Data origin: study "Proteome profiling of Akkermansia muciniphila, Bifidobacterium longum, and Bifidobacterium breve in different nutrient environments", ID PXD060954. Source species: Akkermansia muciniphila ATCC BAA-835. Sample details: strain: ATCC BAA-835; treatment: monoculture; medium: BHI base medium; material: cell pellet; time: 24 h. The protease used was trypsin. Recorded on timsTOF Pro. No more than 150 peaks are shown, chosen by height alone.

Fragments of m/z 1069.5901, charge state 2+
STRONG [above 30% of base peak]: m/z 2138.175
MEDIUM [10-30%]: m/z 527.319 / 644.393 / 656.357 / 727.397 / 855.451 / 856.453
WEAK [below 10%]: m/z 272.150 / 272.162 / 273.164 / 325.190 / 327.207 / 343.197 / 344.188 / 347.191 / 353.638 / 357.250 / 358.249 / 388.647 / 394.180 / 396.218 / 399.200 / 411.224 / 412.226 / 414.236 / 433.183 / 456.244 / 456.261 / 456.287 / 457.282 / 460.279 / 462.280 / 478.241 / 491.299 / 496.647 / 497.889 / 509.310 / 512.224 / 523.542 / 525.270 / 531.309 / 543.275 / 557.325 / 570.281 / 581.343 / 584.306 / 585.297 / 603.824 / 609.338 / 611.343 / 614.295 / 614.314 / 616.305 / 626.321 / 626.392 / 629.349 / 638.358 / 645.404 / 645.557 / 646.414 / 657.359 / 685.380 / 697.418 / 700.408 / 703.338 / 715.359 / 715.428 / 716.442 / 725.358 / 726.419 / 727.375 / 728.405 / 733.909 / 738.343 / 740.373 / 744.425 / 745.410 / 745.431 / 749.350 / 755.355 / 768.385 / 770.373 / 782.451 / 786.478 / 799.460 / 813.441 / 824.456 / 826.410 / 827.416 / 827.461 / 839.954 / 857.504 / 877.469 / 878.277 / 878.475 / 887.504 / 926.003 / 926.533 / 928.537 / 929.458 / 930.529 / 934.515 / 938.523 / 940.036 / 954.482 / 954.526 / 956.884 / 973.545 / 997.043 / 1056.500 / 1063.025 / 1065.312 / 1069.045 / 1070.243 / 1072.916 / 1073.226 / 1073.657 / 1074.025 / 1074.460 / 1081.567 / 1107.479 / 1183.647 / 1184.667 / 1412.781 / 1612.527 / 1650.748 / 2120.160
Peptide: LSALAAEAQVQQAAAALALAEK
Estimated probability: 99%
Calculated monoisotopic mass: 2137.1743 Da
Precursor mass error: -4.0 ppm
Bond coverage: 16 of 21
Source protein: Efflux transporter, RND family, MFP subunit (Amuc_0219, B2UMB3)
Location: 172-193
Identified fragments: 2138.175 -> p, 855.451 -> b9, 527.319 -> b6, 856.453 -> b9 M+1, 727.397 -> b8, 644.393 -> y6, 656.357 -> b7, 531.309 -> y5, 954.526 -> b10, 657.359 -> b7 M+1, 715.428 -> y7, 857.504 -> y9, 1184.667 -> y12, 272.162 -> b3, 728.405 -> b8 M+1, 456.287 -> b5, 460.279 -> y4, 877.469 -> y18^2+, 343.197 -> int. SALA, 786.478 -> y8, 399.200 -> int. QQAA, 347.191 -> y3, 926.533 -> a10, 509.310 -> b6-18, 697.418 -> y7-18, 827.461 -> a9, 626.392 -> y6-18, 273.164 -> b3 M+1, 638.358 -> b7-18, 928.537 -> y10